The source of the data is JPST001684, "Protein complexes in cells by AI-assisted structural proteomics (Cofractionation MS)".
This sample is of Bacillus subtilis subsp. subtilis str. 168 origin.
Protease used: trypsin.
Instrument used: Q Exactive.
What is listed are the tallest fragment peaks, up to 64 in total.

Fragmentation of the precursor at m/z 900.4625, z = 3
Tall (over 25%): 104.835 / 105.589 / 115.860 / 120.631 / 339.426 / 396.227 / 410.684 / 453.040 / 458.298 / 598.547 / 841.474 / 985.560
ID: FQAGELDWAGMPLGQLPTESLPTLK - possible
Measured neutral mass: 2698.366 Da
Fragment matches: 396.227 = int(PLGQ); 458.298 = y4; 841.474 = y16 2+; 985.560 = y9